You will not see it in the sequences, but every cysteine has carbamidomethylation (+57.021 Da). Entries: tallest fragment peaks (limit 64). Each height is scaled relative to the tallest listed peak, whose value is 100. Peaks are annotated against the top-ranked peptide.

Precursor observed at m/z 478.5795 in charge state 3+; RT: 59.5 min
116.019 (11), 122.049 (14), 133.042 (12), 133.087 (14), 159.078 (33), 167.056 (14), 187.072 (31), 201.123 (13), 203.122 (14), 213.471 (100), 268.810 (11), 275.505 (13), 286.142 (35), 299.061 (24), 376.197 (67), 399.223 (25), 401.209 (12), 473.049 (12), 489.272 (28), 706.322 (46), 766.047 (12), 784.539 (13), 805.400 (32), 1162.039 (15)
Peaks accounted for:
- y4, 376.197
- y5 +L, 489.272
- y7 +GC, 706.322
- y8 +V, 805.400
- b2 +DA, 187.072
- b3 +V, 286.142
- b4 +L, 399.223
- a2, 159.078
- imm. C(cam), 133.042
Matches:
1) DAVLMVVGCLGSGR - 99%
PTMs: only the fixed ones; Chemical formula: C59H104N18O19S2; Precursor error: +0.0 ppm; Intensity explained: 52%; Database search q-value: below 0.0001; From protein: Universal stress protein Rv2623 (Rv2623, P9WFD7); Location: 110-123; Precursor neutral mass: 1432.717 Da

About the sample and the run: organism=Mycobacterium tuberculosis. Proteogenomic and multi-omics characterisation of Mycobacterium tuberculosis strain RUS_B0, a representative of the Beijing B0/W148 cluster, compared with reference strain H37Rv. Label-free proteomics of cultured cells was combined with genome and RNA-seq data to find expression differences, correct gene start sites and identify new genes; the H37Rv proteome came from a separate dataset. The sample: material: cells; medium: Middlebrook 7H9 with OADC; extract: whole-cell lysate, in-gel trypsin digest. Proteolytic enzyme: trypsin. Instrument used: Q Exactive.